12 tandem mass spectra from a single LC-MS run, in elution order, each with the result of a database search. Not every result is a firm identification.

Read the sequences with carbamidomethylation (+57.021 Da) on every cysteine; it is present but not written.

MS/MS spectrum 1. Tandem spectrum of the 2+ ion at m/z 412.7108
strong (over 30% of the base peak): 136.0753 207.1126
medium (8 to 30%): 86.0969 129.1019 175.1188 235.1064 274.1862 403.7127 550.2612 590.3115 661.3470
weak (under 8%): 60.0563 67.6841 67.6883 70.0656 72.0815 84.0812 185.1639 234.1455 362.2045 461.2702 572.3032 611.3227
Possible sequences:
#1 YAEVQSK - high, 99%
Modified residues: none | Precursor error: -0.6 ppm | Matched intensity: 67%
Ions assigned: 72.0815 imm. V, 84.0812 imm. K-NH3, 129.1019 y1-H2O, 136.0753 imm. Y, 207.1126 a2, 234.1455 y2, 235.1064 b2, 362.2045 y3, 461.2702 y4, 572.3032 y5-H2O, 590.3115 y5, 661.3470 y6

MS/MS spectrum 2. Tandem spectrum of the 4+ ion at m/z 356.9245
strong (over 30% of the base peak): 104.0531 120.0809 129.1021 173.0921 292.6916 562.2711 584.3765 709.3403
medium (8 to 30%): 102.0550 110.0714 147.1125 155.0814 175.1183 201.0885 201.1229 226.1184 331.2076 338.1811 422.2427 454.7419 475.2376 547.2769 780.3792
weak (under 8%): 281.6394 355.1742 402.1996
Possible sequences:
#1 MAEANKAFSHYR - high, 99%
Modified residues: none | Precursor error: +1.6 ppm | Matched intensity: 63%
Ions assigned: 102.0550 imm. E, 104.0531 imm. M, 110.0714 imm. H, 120.0809 imm. F, 173.0921 AE-CO internal, 175.1183 y1, 201.0885 AE internal, 281.6394 y4 2+, 338.1811 y2, 355.1742 y5 2+, 454.7419 y7 2+, 475.2376 y3, 547.2769 y9 2+, 562.2711 y4, 709.3403 y5, 780.3792 y6

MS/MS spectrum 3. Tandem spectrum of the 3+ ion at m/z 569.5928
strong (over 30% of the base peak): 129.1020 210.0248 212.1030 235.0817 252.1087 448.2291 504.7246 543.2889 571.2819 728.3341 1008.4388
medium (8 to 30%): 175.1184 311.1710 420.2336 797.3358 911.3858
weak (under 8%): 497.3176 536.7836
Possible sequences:
#1 NHPNVHPNMTCMVR - fairly high, 90%
Modified residues: only the fixed ones | Precursor error: -2.0 ppm | Matched intensity: 69%
Ions assigned: 175.1184 y1, 212.1030 PN internal, 235.0817 b2-NH3, 252.1087 b2, 311.1710 PNV internal, 448.2291 HPNV internal, 504.7246 y8 2+, 728.3341 y12 2+, 911.3858 y7, 1008.4388 y8

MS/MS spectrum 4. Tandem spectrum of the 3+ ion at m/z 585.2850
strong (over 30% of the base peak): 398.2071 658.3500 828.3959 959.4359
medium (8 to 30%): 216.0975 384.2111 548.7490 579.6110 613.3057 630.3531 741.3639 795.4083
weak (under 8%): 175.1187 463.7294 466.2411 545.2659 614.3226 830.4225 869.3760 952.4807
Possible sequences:
#1 TRDATLHMSQFYQR - high, 99%
Modified residues: none | Precursor error: -1.9 ppm | Matched intensity: 89%
Ions assigned: 175.1187 y1, 216.0975 SQ internal, 398.2071 b7 2+, 463.7294 b8 2+, 466.2411 y3, 545.2659 b5, 548.7490 y8 2+, 579.6110 parent-NH3 3+, 613.3057 y4, 630.3531 a6, 658.3500 b6, 741.3639 y5, 795.4083 b7, 828.3959 y6, 959.4359 y7

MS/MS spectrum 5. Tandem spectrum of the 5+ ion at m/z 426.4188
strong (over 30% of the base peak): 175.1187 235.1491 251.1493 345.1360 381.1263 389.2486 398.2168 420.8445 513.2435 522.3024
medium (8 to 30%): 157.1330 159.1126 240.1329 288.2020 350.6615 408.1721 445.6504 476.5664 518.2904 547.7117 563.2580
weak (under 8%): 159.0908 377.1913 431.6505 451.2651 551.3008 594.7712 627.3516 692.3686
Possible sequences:
#1 LHFVSVEKYPLDHADMAR - high, 99%
Modified residues: none | Precursor error: +0.2 ppm | Matched intensity: 34%
Ions assigned: 175.1187 y1, 251.1493 b2, 350.6615 y6 2+, 377.1913 y3, 398.2168 b3, 408.1721 y7 2+, 513.2435 y9 2+, 563.2580 y5, 594.7712 y10 2+

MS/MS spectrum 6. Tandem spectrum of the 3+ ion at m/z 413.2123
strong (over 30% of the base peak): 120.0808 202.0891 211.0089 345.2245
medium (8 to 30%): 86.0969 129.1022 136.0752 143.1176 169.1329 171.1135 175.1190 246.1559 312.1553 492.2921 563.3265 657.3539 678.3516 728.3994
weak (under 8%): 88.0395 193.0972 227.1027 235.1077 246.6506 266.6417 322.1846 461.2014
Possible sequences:
#1 FSEPVDAFVAR - high, 99%
Modified residues: none | Precursor error: +1.0 ppm | Matched intensity: 57%
Ions assigned: 88.0395 imm. D, 120.0808 imm. F, 143.1176 VA-CO internal, 171.1135 VA internal, 175.1190 y1, 227.1027 EP internal, 235.1077 b2, 246.1559 y2, 246.6506 y4 2+, 312.1553 PVD internal, 345.2245 y3, 461.2014 b4, 492.2921 y4, 563.3265 y5, 678.3516 y6

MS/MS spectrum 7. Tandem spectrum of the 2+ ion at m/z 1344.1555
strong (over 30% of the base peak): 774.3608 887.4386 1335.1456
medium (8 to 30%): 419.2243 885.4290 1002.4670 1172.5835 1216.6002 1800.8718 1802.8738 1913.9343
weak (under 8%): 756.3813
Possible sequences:
#1 EVDGVKQEPFENVTIDIPEESQGK - fairly high, 90%
Modified residues: none | Precursor error: -0.3 ppm | Matched intensity: 100%
Ions assigned: 419.2243 y4, 756.3813 b7, 774.3608 y7, 885.4290 b8, 887.4386 y8, 1002.4670 y9, 1172.5835 y21 2+, 1216.6002 y11, 1335.1456 parent-H2O 2+, 1800.8718 b16, 1802.8738 y16, 1913.9343 b17

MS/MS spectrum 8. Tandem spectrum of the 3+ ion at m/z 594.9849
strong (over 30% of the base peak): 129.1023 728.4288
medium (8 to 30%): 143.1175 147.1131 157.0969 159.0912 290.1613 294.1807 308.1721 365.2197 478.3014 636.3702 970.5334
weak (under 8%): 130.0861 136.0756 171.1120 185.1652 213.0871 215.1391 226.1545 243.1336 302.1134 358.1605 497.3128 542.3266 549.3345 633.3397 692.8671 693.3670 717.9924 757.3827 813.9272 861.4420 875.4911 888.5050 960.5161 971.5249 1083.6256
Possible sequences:
#1 GVLEDWLNQPENLKK - high, 99%
Modified residues: none | Precursor error: +0.9 ppm | Matched intensity: 59%
Ions assigned: 129.1023 a2, 130.0861 y1-NH3, 147.1131 y1, 157.0969 b2, 159.0912 imm. W, 215.1391 LE-CO internal, 243.1336 LE internal, 302.1134 DW internal, 358.1605 LED internal, 692.8671 y11 2+, 693.3670 y11 2+ 13C, 728.4288 y6, 757.3827 y12 2+, 813.9272 y13 2+, 970.5334 y8, 1083.6256 y9

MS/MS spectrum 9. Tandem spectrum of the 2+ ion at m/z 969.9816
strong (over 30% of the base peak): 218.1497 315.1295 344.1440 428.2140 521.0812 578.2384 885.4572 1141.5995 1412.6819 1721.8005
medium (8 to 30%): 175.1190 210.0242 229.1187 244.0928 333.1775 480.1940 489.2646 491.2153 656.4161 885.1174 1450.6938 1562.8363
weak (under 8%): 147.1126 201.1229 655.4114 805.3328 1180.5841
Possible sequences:
#1 GDAALVEFTQRFDGVDAK - fairly high, 90%
Modified residues: none | Precursor error: +0.2 ppm | Matched intensity: 45%
Ions assigned: 147.1126 y1, 201.1229 y2-NH3, 218.1497 y2, 229.1187 VE internal, 244.0928 b3, 315.1295 b4, 333.1775 y3, 428.2140 b5, 489.2646 y5, 1412.6819 y12, 1450.6938 b13, 1721.8005 b16

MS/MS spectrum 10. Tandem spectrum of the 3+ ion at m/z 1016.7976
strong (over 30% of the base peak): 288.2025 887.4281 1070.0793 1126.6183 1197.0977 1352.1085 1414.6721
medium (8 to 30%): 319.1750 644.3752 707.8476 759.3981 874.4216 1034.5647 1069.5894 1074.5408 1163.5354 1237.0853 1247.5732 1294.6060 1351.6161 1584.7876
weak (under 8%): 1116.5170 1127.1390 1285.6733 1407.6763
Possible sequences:
#1 AAGFDNFNMDLMHGLPDQSLDDALGDLR - fairly high, 90%
Modified residues: none | Precursor error: -1.4 ppm | Matched intensity: 56%
Ions assigned: 288.2025 y2, 644.3752 y6, 707.8476 y13 2+, 759.3981 y7, 874.4216 y8, 1074.5408 y10, 1163.5354 y21 2+, 1237.0853 y22 2+, 1351.6161 y24 2+, 1352.1085 y24 2+ 13C, 1414.6721 y13, 1584.7876 y15

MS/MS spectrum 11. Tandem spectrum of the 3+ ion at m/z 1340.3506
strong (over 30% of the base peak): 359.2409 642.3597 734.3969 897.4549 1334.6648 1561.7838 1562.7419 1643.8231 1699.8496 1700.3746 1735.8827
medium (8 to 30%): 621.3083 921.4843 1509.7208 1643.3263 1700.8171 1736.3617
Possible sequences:
#1 NIGQHALYPLFIASLAETKLDDVAEECVHAAPADLAR - low, 60%
#2 other - low, 40%
Ions assigned: 359.2409 y3, 621.3083 b6, 642.3597 y6, 734.3969 b7, 897.4549 b8, 921.4843 y9, 1334.6648 parent-NH3 3+, 1509.7208 y14, 1561.7838 y29 2+, 1643.3263 y30 2+, 1699.8496 y31 2+

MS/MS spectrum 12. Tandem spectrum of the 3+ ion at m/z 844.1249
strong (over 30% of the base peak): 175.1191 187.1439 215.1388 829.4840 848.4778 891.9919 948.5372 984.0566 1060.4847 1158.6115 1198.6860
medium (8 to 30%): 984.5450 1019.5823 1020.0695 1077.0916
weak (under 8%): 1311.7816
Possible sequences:
#1 TLYDAALSGGAQALGQAIGELAVGKR - fairly high, 90%
Modified residues: none | Precursor error: -0.9 ppm | Matched intensity: 87%
Ions assigned: 175.1191 y1, 187.1439 a2, 215.1388 b2, 829.4840 y8, 848.4778 y18 2+, 891.9919 y19 2+, 948.5372 y20 2+, 984.0566 y21 2+, 1019.5823 y22 2+, 1077.0916 y23 2+, 1158.6115 y24 2+, 1198.6860 y12, 1311.7816 y13

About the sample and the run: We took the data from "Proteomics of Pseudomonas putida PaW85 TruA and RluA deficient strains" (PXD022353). Taxonomy: Pseudomonas putida KT2440. Sample conditions: strain: PaW85 (KT2440 isogenic); material: whole cells; genotype: rluA deletion; medium: M9 glucose + casamino acids; time: mid-log phase. The proteins were cleaved with trypsin. The instrument was LTQ Orbitrap XL.